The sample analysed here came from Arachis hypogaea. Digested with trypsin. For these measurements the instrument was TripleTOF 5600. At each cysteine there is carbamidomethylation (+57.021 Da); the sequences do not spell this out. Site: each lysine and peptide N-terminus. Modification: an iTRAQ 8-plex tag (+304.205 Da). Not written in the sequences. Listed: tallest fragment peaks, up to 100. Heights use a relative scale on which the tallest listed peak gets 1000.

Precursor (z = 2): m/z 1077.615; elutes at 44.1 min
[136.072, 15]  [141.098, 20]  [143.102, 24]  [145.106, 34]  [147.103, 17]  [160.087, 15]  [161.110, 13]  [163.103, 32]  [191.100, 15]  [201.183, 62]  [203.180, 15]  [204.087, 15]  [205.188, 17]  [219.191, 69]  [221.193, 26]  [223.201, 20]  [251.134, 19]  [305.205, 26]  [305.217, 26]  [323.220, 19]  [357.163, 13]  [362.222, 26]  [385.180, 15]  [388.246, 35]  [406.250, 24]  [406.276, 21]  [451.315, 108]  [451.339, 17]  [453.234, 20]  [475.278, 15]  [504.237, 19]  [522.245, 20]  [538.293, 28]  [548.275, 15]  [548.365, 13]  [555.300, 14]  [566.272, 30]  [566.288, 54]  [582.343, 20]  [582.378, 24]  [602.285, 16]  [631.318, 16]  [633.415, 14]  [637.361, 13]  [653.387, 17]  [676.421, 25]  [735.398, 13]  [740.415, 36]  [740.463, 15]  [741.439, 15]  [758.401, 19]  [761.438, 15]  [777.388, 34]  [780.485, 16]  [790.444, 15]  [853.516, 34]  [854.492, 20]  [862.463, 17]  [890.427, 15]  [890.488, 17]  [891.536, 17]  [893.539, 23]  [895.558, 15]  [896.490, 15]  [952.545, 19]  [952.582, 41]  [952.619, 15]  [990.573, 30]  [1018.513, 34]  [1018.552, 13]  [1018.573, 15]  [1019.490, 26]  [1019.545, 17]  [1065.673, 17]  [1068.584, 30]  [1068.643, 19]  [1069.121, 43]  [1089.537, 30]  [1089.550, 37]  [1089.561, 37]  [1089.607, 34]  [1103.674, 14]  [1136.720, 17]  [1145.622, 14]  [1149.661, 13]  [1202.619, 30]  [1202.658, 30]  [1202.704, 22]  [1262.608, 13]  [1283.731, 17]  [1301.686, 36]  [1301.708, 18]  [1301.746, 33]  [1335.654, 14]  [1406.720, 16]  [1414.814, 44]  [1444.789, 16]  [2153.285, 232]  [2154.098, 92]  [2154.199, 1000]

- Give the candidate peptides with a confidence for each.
  TCPNLQAIVLSAMK (99%)

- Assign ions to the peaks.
  451.315 is y1+ | 538.293 is a2+ | 548.275 is b2-H2O+ | 566.288 is b2+ | 653.387 is y3+ | 740.415 is y4+ | 777.388 is b4+ | 853.516 is y5+ | 890.488 is b5+ | 952.582 is y6+ | 1018.513 is b6+ | 1065.673 is y7+ | 1069.121 is parent-NH3++ | 1089.561 is b7+ | 1136.720 is y8+ | 1202.658 is b8+ | 1283.731 is b9-H2O+ | 1301.708 is b9+ | 1414.814 is b10+

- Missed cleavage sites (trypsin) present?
  No site was missed.

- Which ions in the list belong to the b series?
  b2, b4, b5, b6, b7, b8, b9 and b10.